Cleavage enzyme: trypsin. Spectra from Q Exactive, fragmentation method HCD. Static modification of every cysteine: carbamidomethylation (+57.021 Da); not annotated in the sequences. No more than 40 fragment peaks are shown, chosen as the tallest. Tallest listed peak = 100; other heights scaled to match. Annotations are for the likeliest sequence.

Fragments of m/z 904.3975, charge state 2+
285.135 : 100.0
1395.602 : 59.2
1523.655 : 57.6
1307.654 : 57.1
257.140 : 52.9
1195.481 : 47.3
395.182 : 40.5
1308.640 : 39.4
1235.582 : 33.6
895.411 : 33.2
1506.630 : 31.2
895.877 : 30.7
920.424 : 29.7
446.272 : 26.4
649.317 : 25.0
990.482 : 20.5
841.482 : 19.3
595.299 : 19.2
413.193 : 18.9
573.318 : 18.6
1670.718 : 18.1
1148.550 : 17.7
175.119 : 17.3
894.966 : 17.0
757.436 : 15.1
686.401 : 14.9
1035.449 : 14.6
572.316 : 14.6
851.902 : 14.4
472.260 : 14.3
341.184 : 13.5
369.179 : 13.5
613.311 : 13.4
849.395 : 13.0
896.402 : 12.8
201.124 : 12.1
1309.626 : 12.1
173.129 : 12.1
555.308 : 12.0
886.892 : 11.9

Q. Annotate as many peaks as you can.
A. 175.119 = y1+; 849.395 = y7+; 920.424 = y8+; 1035.449 = y9+; 1195.481 = y10+; 1395.602 = y12+; 1523.655 = y13+; 1670.718 = y14+; 285.135 = b2+; 413.193 = b3+; 613.311 = b5+; 1506.630 = y13-NH3+; 395.182 = b3-H2O+; 595.299 = b5-H2O+; 257.140 = a2+; 895.877 = p-NH3++; 173.129 = internal SL-CO; 201.124 = internal SL

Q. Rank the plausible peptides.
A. HFQSLCDACQALSDR 99%